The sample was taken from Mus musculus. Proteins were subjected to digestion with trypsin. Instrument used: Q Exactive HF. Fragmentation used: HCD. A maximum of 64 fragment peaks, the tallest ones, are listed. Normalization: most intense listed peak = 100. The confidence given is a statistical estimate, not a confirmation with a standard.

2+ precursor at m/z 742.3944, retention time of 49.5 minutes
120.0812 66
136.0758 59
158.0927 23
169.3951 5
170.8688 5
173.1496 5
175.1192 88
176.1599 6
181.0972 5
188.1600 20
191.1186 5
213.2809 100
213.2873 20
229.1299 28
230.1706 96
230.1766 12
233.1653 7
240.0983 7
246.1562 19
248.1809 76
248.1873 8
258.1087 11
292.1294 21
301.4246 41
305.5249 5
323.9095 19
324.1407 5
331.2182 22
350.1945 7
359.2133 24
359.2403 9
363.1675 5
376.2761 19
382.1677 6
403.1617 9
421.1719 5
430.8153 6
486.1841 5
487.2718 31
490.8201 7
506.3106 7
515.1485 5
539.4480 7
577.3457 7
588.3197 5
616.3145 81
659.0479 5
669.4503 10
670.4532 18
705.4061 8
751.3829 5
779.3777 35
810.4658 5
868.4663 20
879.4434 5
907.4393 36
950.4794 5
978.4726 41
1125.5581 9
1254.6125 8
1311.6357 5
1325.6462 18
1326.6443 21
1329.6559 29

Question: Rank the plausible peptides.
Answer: [+229.1629]-EQEYQAFLAR
Chance of being right: 99%
Close rivals: none

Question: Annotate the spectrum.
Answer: 230.1706: intact tag, 175.1192: y1, 616.3145: b3, 120.0812: Imm-F, 136.0758: Imm-Y, 978.4726: b6, 907.4393: b5, 779.3777: b4, 487.2718: b2, 229.1299: y2-NH3, 359.2133: b1, 158.0927: y1-NH3, 331.2182: a1, 292.1294: int YQ, 868.4663: y7, 246.1562: y2, 258.1087: int QE, 359.2403: y3, 403.1617: int QEY-H2O, 705.4061: y6, 577.3457: y5, 506.3106: y4, 240.0983: int QE-H2O, 879.4434: a5, 363.1675: int YQA, 588.3197: a3, 950.4794: a6, 751.3829: a4, 421.1719: int QEY

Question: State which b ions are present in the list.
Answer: b1, b2, b3, b4, b5 and b6.

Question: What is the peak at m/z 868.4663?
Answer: mz=868.4663; ion=y7; description=the last 7 residues (YQAFLAR), charge 1+

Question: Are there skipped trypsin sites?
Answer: No missed cleavages.